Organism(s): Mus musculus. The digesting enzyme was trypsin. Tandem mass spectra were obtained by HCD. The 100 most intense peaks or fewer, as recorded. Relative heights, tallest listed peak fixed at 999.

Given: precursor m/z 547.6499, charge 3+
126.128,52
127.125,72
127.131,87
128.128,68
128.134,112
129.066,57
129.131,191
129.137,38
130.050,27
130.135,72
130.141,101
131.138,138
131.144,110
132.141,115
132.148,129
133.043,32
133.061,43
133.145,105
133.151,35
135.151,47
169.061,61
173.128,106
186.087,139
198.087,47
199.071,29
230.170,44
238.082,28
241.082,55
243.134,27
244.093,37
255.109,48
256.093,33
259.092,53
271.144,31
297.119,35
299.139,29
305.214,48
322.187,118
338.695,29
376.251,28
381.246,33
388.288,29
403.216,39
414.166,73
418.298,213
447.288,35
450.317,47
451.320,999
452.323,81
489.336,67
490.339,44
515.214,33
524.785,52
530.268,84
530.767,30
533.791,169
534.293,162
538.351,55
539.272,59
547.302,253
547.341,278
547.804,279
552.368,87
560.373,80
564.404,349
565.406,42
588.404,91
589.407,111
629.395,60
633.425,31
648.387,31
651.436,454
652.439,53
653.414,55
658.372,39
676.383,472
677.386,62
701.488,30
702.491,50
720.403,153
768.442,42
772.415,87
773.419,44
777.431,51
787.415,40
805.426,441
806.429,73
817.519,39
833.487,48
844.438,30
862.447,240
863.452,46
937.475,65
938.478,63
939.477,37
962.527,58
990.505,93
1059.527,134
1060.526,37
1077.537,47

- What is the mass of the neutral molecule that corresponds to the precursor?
  From (m/z − 1.00728) × 3 we get 1639.928 Da.

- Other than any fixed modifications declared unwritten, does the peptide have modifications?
  Yes, a TMTpro tag on the N-terminus and a TMTpro tag on K9.

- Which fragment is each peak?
  451.320 -> y1, 564.404 -> y2, 651.436 -> y3, 418.298 -> b1, 676.383 -> b3, 805.426 -> b4, 862.447 -> b5, 990.505 -> b6, 1077.537 -> b7, 633.425 -> y3-18, 381.246 -> y4-18^2, 658.372 -> b3-18, 787.415 -> b4-18, 844.438 -> b5-18, 1059.527 -> b7-18, 648.387 -> a3, 777.431 -> a4, 186.087 -> GQ internal, 241.082 -> EE-18 internal, 259.092 -> EE internal, 305.214 -> cleaved tag, 126.128 -> reporter ion, 127.125 -> reporter ion, 127.131 -> reporter ion, 128.128 -> reporter ion, 128.134 -> reporter ion, 129.131 -> reporter ion, 129.137 -> reporter ion, 130.135 -> reporter ion, 130.141 -> reporter ion, 131.138 -> reporter ion, 131.144 -> reporter ion, 132.141 -> reporter ion, 132.148 -> reporter ion, 133.145 -> reporter ion, 133.151 -> reporter ion, 135.151 -> reporter ion, 452.323 -> y1 13C, 565.406 -> y2 13C, 652.439 -> y3 13C, 677.386 -> b3 13C, 806.429 -> b4 13C, 863.452 -> b5 13C, 1060.526 -> b7-18 13C

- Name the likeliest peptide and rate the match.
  {"(tmtpro)-LEEEGQSLK(tmtpro)": "almost certain, 99%"}

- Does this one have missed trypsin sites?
  The peptide contains none.